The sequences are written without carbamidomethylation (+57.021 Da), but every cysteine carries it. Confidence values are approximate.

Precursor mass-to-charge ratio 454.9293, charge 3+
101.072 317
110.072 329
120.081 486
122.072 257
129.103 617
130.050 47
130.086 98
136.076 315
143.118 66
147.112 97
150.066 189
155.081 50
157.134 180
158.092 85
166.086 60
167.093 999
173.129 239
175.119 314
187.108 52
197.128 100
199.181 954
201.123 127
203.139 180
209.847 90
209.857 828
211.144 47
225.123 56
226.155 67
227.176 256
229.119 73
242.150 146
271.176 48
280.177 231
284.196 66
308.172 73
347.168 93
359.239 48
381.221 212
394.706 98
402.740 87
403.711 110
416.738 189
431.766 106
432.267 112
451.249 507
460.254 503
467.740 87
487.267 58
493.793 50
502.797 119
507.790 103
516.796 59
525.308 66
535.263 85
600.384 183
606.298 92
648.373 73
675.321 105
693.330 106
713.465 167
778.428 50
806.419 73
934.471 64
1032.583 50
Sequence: IIGPKDHASIQLA
ID confidence: 0.99
Other possibilities: none
Modifications: none
Calculated mass: 1361.7667 Da
Mass error: -0.5 ppm
Peak labels:
mz,ion
199.181,a2
451.249,b9-H2O++
460.254,b9++
110.072,imm. H
101.072,imm. Q
227.176,b2
381.221,b7++
416.738,b8++
203.139,y2
507.790,b10-H2O++
284.196,b3
516.796,b10++
1032.583,b10

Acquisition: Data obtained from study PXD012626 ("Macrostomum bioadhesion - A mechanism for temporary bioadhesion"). Source species: Macrostomum lignano. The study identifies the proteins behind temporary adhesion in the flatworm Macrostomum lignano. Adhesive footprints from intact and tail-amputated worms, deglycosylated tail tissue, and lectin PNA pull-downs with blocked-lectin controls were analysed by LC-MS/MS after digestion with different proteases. Cleavage enzyme: trypsin. Instrument: Q Exactive, HCD.